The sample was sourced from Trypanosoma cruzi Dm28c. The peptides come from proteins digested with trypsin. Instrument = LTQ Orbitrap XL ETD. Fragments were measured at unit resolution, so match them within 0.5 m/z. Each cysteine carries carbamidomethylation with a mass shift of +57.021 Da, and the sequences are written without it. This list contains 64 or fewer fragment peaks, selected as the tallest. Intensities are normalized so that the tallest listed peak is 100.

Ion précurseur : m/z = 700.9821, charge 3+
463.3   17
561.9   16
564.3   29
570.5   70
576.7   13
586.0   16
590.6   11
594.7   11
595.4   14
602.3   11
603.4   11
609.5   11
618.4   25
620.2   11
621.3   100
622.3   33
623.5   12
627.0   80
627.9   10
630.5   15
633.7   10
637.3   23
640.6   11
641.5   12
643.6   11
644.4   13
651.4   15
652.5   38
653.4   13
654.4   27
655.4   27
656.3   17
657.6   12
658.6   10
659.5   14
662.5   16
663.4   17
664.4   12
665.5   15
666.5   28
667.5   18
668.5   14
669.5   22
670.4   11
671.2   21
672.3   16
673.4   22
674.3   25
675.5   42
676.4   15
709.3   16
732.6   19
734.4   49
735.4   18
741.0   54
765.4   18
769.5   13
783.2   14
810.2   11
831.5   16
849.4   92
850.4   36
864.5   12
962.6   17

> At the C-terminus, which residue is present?
R (arginine).

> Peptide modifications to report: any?
Yes, it is modified: oxidation on M3.

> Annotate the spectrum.
463.3 is y4, 564.3 is y5 +T, 621.3 is y6 +G, 734.4 is y7 +L, 849.4 is y8 +D, 962.6 is y9 +L, 620.2 is b5, 570.5 is b10++, 627.0 is b11++ +L, 741.0 is b13++ +DL, 769.5 is b14++ +G, 765.4 is b6-H2O, 675.5 is b12-H2O++, 622.3 is y6 iso1, 735.4 is y7 iso1, 850.4 is y8 iso1

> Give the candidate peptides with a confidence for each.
{"TPM[Oxidation]HHYAGNNLDLGTACGR": "99%"}

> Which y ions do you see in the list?
y4, y5, y6, y7, y8 and y9.